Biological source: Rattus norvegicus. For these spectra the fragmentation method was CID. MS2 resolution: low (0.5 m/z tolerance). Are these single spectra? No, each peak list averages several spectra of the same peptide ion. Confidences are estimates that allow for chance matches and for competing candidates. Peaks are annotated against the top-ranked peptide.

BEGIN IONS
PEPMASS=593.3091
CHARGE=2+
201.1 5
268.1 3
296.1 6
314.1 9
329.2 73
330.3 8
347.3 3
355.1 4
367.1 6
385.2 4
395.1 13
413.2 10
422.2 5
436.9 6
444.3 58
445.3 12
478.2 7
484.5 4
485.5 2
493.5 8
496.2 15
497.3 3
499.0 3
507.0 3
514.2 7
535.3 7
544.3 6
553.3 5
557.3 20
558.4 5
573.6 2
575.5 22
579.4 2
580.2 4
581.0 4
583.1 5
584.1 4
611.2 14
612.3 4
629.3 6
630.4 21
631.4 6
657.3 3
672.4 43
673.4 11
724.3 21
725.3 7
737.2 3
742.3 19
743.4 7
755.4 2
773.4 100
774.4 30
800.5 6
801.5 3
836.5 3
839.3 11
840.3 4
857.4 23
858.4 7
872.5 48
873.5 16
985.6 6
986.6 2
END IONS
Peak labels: {"b2": 201.1, "b3-H2O": 296.1, "b3": 314.1, "y3": 329.2, "a4": 385.2, "b4-H2O": 395.1, "b4": 413.2, "y4": 444.3, "y4 isotope": 445.3, "b5-H2O": 496.2, "b5-H2O isotope": 497.3, "b5": 514.2, "y5": 557.3, "y5 isotope": 558.4, "b6-H2O": 611.2, "b6-H2O isotope": 612.3, "b6": 629.3, "y6": 672.4, "y6 isotope": 673.4, "b7-H2O": 724.3, "b7-H2O isotope": 725.3, "b7": 742.3, "b7 isotope": 743.4, "y7-H2O": 755.4, "y7": 773.4, "y7 isotope": 774.4, "b8-H2O": 839.3, "b8-H2O isotope": 840.3, "b8": 857.4, "b8 isotope": 858.4, "y8": 872.5, "y8 isotope": 873.5, "y9": 985.6, "y9 isotope": 986.6}
Interpretation: EAIVTDLDPGR
Certainty: confident
Modified residues: none
Molecular formula: C50H84N14O19
Cleavages seen: 7 of 10
Order not fixed by the main ion series: E1-A2, P9-R11